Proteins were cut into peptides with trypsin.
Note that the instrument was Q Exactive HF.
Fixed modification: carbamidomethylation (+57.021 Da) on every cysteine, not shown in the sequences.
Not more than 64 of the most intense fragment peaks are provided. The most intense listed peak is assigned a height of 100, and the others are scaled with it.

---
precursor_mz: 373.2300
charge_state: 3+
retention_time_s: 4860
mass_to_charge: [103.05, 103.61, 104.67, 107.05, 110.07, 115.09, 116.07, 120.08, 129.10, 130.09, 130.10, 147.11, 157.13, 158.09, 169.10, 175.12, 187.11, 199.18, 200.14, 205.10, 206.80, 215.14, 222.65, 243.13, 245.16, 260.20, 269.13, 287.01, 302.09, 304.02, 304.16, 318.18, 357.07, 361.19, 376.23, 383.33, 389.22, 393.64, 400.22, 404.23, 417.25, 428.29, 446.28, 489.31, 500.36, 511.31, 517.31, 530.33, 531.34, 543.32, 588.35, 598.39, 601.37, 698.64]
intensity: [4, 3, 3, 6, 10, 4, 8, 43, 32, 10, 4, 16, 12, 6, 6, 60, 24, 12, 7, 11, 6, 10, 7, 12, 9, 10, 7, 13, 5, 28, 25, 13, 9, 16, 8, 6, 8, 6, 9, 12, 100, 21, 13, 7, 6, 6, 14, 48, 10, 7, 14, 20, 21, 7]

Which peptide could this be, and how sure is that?
- AKGFIAILER | 99%

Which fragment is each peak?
[(120.08, "b3-H2O^2+"), (158.09, "y1-NH3"), (175.12, "y1"), (200.14, "b2"), (205.10, "internal GF"), (215.14, "internal LE-CO"), (243.13, "internal LE"), (304.16, "y2"), (318.18, "internal GFI"), (376.23, "a4"), (389.22, "internal GFIA"), (400.22, "y3-NH3"), (404.23, "b4"), (417.25, "y3"), (446.28, "internal KGFI"), (517.31, "b5"), (530.33, "y4"), (588.35, "b6"), (601.37, "y5")]

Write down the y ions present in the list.
y1, y2, y3, y4 and y5.